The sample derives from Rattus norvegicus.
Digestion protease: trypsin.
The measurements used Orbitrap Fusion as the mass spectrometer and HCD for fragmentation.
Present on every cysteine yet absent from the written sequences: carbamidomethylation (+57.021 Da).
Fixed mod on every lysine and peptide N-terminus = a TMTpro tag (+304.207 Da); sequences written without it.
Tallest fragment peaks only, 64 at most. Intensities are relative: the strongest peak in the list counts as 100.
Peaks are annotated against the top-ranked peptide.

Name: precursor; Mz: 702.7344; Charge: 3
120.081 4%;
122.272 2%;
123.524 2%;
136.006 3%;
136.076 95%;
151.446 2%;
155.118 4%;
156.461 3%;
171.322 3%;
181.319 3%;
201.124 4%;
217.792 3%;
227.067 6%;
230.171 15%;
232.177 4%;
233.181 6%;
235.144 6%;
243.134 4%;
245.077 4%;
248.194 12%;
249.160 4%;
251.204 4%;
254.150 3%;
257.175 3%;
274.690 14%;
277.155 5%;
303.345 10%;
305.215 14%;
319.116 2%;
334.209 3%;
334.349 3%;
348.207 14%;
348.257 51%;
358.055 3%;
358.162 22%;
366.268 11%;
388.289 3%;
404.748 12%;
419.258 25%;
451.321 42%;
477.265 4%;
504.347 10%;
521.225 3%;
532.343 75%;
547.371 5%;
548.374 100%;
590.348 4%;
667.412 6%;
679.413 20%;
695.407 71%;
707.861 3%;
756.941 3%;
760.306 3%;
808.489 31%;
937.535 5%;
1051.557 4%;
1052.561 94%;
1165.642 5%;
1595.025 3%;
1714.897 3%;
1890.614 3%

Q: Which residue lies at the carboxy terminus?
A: K, that is, lysine.

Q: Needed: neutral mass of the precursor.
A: 2105.181 Da, found by subtracting 1.00728 from the m/z and multiplying the difference by 3.

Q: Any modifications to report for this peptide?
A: Negative.

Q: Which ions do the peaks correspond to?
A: 136.076: imm(Y); 227.067: internal ED-H2O; 243.134: internal LE; 245.077: internal ED; 249.160: internal IY-CO; 274.690: y2++; 277.155: internal IY; 305.215: whole tag; 358.162: internal LED; 419.258: b1+; 451.321: y1+; 504.347: a2+; 521.225: internal YLED; 532.343: b2+; 548.374: y2+; 667.412: a3+; 679.413: y3+; 695.407: b3+; 808.489: b4+; 937.535: b5+; 1052.561: b6+; 1165.642: b7+

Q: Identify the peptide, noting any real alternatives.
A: NIYLEDIYVMPK
Confidence: 99%